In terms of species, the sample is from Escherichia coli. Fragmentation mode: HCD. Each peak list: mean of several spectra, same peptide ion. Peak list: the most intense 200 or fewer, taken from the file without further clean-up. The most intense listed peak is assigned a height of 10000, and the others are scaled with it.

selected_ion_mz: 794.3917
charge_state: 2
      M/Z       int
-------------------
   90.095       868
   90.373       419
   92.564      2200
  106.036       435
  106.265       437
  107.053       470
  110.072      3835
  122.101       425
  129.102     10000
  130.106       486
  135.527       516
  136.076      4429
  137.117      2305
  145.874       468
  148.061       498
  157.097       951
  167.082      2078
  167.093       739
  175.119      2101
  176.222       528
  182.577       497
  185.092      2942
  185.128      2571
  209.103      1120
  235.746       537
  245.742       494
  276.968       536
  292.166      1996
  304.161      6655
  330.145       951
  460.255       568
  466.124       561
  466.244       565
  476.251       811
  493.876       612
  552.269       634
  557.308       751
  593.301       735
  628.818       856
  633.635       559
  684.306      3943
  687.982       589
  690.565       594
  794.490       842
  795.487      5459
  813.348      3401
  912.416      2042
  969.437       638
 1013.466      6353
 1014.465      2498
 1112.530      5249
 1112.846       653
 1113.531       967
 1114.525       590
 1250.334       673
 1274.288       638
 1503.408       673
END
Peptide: PSYKVTVEGHADER - almost certain
Formula: C68H106N20O24
Calculated monoisotopic mass: 1586.7689 Da
Explained intensity: 57%
Bonds covered: 8 of 13
Identified fragments:
  110.072 imm(H)
  136.076 imm(Y)
  157.097 a2
  167.082 b2-H2O
  175.119 y1
  185.092 b2
  209.103 HA internal
  292.166 YK internal
  304.161 y2
  330.145 b3-H2O
  476.251 b4
  557.308 b5-H2O
  684.306 y6
  813.348 y7
  912.416 y8
  1013.466 y9
  1014.465 y9 iso1
  1112.530 y10
  1113.531 y10 iso1
  1114.525 y10 iso2